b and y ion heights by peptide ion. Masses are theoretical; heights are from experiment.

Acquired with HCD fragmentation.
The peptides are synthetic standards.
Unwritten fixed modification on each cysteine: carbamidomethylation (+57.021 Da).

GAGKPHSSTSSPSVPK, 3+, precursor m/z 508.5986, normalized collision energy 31
129.066  0.17 b2; 147.113  0.08 y1; 186.087  0.02 b3; 244.166  1.00 y2; 264.163  0.07 y5^2+
274.651  0.13 b6^2+; 307.679  0.02 y6^2+; 318.167  0.14 b7^2+; 343.234  0.02 y3; 361.683  0.08 b8^2+
412.206  0.06 b9^2+; 455.723  0.02 b10^2+; 499.239  0.08 b11^2+; 527.319  0.16 y5; 547.765  0.02 b12^2+
548.294  0.14 b6; 557.280  0.03 y11^2+; 591.281  0.15 b13^2+; 605.807  0.22 y12^2+; 614.351  0.08 y6
635.326  0.03 b7; 640.815  0.05 b14^2+; 669.854  0.04 y13^2+; 698.365  0.36 y14^2+; 701.383  0.16 y7
722.358  0.03 b8; 802.430  0.10 y8; 889.463  0.12 y9; 976.495  0.10 y10; 997.470  0.05 b11
1181.555  0.02 b13

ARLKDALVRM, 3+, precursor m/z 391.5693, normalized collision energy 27
150.058  0.02 y1; 203.118  0.01 y3^2+; 228.146  0.15 b2; 235.166  0.03 b4^2+; 259.660  0.06 y4^2+
292.679  0.52 b5^2+; 295.178  0.02 y5^2+; 306.159  0.14 y2; 328.198  0.28 b6^2+; 341.230  0.11 b3
384.740  0.07 b7^2+; 405.228  1.00 y3; 416.739  0.02 y7^2+; 434.274  0.02 b8^2+; 469.325  0.31 b4
473.281  0.02 y8^2+; 512.325  0.01 b9^2+; 518.312  0.68 y4; 551.332  0.02 y9^2+; 584.352  0.25 b5
589.349  0.52 y5; 655.389  0.11 b6; 704.376  0.27 y6; 768.473  0.02 b7

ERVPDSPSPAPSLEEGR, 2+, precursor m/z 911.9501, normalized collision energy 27
175.119  0.05 y1; 232.140  0.20 y2; 286.151  0.06 b2; 361.183  0.14 y3; 385.219  0.09 b3
597.299  1.00 b5; 684.331  0.06 b6; 719.844  0.07 y14^2+; 769.378  0.03 y15^2+; 787.394  0.08 y7
796.384  0.02 b15^2+; 847.429  0.47 y16^2+; 868.416  0.06 b8; 955.484  0.08 y9; 1036.506  0.09 b10
1139.569  0.10 y11; 1226.601  0.88 y12; 1333.675  0.02 b13; 1341.628  0.02 y13; 1438.681  0.12 y14
1462.717  0.10 b14; 1537.749  0.04 y15; 1591.760  0.14 b15; 1648.781  0.03 b16

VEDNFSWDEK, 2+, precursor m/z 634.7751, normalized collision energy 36
147.113  0.44 y1; 229.118  0.78 b2; 276.155  0.86 y2; 344.145  0.17 b3; 391.182  0.83 y3
577.262  0.85 y4; 664.294  1.00 y5; 811.362  0.47 y6; 925.405  0.33 y7; 1040.432  0.80 y8
1169.475  0.29 y9

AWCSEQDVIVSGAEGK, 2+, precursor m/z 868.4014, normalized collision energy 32
147.113  0.06 y1; 204.134  0.27 y2; 258.124  0.65 b2; 333.177  0.19 y3; 404.214  0.09 y4
418.154  0.22 b3; 461.235  0.32 y5; 548.267  1.00 y6; 634.229  0.02 b5; 647.336  0.77 y7
739.843  0.03 y14^2+; 760.420  0.59 y8; 762.288  0.03 b6; 832.883  0.02 y15^2+; 859.488  0.27 y9
877.315  0.05 b7; 974.515  0.34 y10; 976.383  0.07 b8; 1089.467  0.03 b9; 1102.574  0.25 y11
1231.616  0.19 y12; 1318.649  0.47 y13; 1478.679  0.28 y14

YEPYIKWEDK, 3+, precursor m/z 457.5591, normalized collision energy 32
147.113  0.49 y1; 262.140  0.55 y2; 293.113  0.44 b2; 353.182  0.05 y5^2+; 390.166  0.01 b3
391.182  0.17 y3; 409.724  0.06 y6^2+; 491.256  0.27 y7^2+; 539.782  1.00 y8^2+; 553.229  0.01 b4
577.262  0.69 y4; 604.303  0.01 y9^2+; 705.357  0.54 y5; 818.441  0.56 y6; 981.504  0.35 y7